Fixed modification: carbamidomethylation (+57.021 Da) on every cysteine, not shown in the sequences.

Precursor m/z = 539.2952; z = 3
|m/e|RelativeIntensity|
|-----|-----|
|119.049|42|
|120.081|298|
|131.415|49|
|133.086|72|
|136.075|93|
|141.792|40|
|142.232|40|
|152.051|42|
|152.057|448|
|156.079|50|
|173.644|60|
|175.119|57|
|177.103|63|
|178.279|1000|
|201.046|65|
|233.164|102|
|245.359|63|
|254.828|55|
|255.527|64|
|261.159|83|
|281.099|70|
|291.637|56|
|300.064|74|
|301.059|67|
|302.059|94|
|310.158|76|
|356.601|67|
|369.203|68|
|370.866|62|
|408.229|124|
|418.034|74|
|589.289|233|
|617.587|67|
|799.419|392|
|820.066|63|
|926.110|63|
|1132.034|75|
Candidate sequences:
#1 LFFLPAQPLWNNR (probable, 90%)
Monoisotopic mass: 1614.8671 Da
Mass error: -2.0 ppm
Share of listed intensity explained: 29%
Bonds covered: 5 of 12
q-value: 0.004
Taxon: Mus musculus
Assigned peaks: 120.081 (F immonium), 175.119 (y1+), 233.164 (a2+), 261.159 (b2+), 408.229 (b3+), 589.289 (y4+), 799.419 (y6+)

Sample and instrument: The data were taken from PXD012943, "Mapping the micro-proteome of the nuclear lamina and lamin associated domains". Source species: Mus musculus. Peptides were generated by digestion with trypsin. These are HCD spectra acquired on LTQ Orbitrap.